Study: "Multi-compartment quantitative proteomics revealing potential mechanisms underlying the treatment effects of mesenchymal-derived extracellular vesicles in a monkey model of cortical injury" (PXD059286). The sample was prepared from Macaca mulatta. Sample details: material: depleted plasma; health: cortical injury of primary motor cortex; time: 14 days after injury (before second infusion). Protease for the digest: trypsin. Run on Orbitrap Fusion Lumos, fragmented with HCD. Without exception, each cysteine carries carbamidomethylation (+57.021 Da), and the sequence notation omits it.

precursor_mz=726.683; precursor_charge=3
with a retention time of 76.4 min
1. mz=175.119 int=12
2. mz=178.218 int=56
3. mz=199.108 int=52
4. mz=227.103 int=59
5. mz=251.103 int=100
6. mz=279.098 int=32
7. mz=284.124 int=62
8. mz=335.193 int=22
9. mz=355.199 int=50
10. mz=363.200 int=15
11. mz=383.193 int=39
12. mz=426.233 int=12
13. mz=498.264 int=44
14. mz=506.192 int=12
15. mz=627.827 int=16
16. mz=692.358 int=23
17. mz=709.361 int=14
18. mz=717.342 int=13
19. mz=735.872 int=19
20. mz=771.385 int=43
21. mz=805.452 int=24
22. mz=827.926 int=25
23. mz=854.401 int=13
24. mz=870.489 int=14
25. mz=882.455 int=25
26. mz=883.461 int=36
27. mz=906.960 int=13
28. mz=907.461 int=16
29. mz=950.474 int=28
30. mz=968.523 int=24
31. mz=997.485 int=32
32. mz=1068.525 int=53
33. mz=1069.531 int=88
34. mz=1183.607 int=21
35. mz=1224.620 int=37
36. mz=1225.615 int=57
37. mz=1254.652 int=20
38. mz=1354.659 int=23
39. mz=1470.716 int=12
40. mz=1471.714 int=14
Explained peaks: 175.119 = y1 +R | 363.200 = y3 +ST | 692.358 = y6 +NSK | 805.452 = y7 +L | 968.523 = y8 +Y | 1183.607 = y10 +NT | 1254.652 = y11 +A | 627.827 = y11^2+ | 1470.716 = y13 +SE | 735.872 = y13^2+ | 771.385 = y14^2+ +A | 827.926 = y15^2+ +I | 906.960 = y17^2+ +GT | 950.474 = y18^2+ +S | 279.098 = b2 +DY | 506.192 = b5-H2O | 251.103 = a2 | 907.461 = y17^2+ M+1 | 1471.714 = y13 M+1
Candidate sequences:
1. DYSGTIASEANTYLNSKSTR: 0.99
Modifications: none
Formula: C91H144N26O36
Theoretical neutral mass: 2177.0237 Da
Measured neutral mass: 2177.027 Da
Order taken from the database: D1-Y2, G4-T5, S8-E9, N11-T12, N15-K17, S18-T19